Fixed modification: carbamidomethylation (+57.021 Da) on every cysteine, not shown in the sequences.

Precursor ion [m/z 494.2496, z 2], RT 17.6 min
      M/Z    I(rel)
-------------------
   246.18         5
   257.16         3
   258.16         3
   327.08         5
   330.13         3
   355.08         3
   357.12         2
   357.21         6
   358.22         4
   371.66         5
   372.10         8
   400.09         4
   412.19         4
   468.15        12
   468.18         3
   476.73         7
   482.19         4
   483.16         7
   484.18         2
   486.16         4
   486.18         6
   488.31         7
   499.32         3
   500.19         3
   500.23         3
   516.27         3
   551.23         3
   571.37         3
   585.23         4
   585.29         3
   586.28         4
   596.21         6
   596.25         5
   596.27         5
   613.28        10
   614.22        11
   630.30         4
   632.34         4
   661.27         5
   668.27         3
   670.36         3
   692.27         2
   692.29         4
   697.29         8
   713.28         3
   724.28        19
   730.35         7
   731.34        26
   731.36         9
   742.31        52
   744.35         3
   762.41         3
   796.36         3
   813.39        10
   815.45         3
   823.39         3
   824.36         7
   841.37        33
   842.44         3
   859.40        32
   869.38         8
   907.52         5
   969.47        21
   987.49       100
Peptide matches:
* KQY[Phospho]LEVK | confident
Mods: phosphorylation on Y3 | Elemental formula: C42H71N10O15P | Precursor error: +0.9 ppm | Matched intensity: 62% | Bonds covered: 6 of 6 | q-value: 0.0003 | Taxon: Homo sapiens | Measured neutral mass: 986.485 Da | Residues whose order the peaks leave open: none
Ion assignments: 246.18 -> y2 +VK, 488.31 -> y4 +LE, 731.34 -> y5 +Y[Phospho], 859.40 -> y6 +Q, 257.16 -> b2 +KQ, 500.19 -> b3 +Y[Phospho], 613.28 -> b4 +L, 742.31 -> b5 +E, 371.66 -> b5^2, 841.37 -> b6 +V, 357.21 -> y3-H2O, 483.16 -> b3-NH3, 596.25 -> b4-NH3, 823.39 -> b6-H2O, 824.36 -> b6-NH3, 412.19 -> b6-H2O^2, 813.39 -> a6, 987.49 -> p, 468.15 -> int Y[Phospho]LE-H2O, 486.16 -> int Y[Phospho]LE, 585.23 -> int Y[Phospho]LEV, 614.22 -> int QY[Phospho]LE

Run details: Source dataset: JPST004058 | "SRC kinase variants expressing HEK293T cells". Species of origin: Homo sapiens. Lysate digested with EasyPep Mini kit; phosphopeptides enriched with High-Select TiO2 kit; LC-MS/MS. The sample: strain: HEK293T; material: cell lysate; extract: TiO2 phosphopeptide enrichment. Digestion enzyme: trypsin.